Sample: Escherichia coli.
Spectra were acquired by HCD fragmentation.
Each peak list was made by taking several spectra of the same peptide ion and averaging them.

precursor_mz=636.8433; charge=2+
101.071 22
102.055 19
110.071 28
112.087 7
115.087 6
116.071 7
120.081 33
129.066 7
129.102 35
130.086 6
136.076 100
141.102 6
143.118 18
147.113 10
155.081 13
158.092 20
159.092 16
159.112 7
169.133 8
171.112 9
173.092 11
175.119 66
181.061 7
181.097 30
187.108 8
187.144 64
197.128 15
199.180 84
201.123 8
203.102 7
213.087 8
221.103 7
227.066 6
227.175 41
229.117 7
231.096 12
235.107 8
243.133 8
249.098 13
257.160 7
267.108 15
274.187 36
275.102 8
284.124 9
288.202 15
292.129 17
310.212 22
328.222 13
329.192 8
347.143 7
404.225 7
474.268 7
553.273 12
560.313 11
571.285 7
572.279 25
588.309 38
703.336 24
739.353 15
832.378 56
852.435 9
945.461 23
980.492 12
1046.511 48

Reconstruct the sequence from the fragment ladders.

The 2+ precursor at m/z 636.8433 corresponds to a neutral mass of 1271.672 Da.

y ions read from the C-terminal end; the starting point is water plus a proton (19.018):
y1 175.119: +156.101 = R
y2 274.187: +99.068 = V
y4 474.268: +200.081 = a gap, perhaps A + E, or C + P
y5 588.309: +114.041 = N
y6 703.336: +115.027 = D
y7 832.378: +129.042 = E
y8 945.461: +113.083 = L/I
y9 1046.511: +101.050 = T
Remainder from the last y ion to MH+: 226.17 = a gap consistent with L/I + L/I

b ladder, read from the N-terminal end, beginning with a proton (1.007):
b2 227.175: +226.168 = a gap consistent with L/I + L/I
b3 328.222: +101.047 = T

So far the sequence reads (226.168 Da)TLEDN(200.081 Da)VR, with masses in place of the unread parts. I and L are not distinguished.

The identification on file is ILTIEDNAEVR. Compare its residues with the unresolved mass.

226.168 Da is IL, whose residues add up to 226.168.
200.081 Da is AE, whose residues add up to 200.080.
The whole peptide comes to 1271.672 Da, against 1271.672 measured.

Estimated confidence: 99%
Fragment matches:
imm E	102.055
imm R-NH3	112.087
y1-NH3	158.092
y1	175.119
a2	199.180
int EV-CO	201.123
b2	227.175
int EV	229.117
int IE	243.133
y2-NH3	257.160
y2	274.187
b3-H2O	310.212
b3	328.222
y4	474.268
y5-NH3	571.285
y5	588.309
y6	703.336
y7	832.378
y8	945.461
y9	1046.511